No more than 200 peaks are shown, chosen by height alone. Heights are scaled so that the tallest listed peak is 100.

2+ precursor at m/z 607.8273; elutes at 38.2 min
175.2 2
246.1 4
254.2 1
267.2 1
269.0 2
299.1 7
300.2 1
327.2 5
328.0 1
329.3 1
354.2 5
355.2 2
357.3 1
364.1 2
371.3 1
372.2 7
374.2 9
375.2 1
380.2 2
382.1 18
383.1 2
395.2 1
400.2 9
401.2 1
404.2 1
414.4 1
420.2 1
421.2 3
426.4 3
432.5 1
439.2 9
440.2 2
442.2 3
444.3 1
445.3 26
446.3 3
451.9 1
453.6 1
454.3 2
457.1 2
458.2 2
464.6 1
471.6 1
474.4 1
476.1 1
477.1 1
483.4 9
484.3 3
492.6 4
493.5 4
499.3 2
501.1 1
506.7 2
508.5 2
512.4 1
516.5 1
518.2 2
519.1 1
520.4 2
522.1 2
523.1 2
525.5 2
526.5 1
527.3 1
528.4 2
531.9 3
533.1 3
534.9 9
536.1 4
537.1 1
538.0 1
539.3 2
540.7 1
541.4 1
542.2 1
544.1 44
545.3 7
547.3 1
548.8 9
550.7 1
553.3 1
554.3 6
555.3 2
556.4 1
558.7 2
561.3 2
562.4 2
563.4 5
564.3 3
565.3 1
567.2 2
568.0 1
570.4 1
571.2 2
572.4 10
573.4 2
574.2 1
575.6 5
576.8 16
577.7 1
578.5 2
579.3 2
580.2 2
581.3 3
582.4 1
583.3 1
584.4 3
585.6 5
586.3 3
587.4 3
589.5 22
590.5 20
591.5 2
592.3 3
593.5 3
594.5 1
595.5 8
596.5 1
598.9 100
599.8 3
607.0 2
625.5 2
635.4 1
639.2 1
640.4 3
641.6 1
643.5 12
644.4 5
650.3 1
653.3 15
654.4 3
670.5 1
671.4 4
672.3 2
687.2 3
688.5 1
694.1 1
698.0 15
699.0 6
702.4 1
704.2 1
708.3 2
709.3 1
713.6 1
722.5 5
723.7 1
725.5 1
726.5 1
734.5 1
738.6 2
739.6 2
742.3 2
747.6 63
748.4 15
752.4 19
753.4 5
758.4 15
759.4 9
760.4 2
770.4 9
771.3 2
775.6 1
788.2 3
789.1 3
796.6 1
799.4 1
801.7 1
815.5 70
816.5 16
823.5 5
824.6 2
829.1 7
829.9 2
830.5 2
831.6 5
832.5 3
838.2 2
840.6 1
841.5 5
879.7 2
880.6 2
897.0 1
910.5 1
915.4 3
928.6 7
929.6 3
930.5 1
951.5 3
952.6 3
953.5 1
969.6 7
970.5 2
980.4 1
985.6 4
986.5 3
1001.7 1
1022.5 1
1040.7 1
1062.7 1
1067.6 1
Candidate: AGTGLGDVVAQAR [secure]
Mods: none
Elemental formula: C50H87N17O18
Explained intensity: 51%
Annotation:
598.9 prec-H2O^2
815.5 y8
544.1 y11^2
445.3 y4
752.4 b9-H2O
382.1 b5-H2O
816.5 y8+i
758.4 y7
653.3 b8-H2O
643.5 y6
572.4 y12^2 or b7
374.2 y3
759.4 y7+i
439.2 b6-H2O
400.2 b5
534.9 y11-H2O^2
770.4 b9
372.2 a5
928.6 y9
969.6 b11
554.3 b7-H2O
753.4 b9-H2O+i
644.4 y6+i
841.5 b10
823.5 b10-H2O
671.4 b8
985.6 y10
246.1 y2
446.3 y4+i
654.4 b8-H2O+i
951.5 b11-H2O
986.5 y10+i
929.6 y9+i
555.3 b7-H2O+i
970.5 b11+i
824.6 b10-H2O+i
672.3 b8+i
771.3 b9+i
383.1 b5-H2O+i
440.2 b6-H2O+i
401.2 b5+i
375.2 y3+i

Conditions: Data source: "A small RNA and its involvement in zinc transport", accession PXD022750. The sample was taken from Haloferax volcanii. The sample: strain: H66; genotype: wild type; material: cells; extract: cytosolic fraction; medium: Hv-Ca medium with uracil; time: exponential phase (OD650 0.6-0.74). Digestion: trypsin. Measured on LTQ Orbitrap Velos (CID). Fragment masses are of low resolution, good to about 0.5 m/z.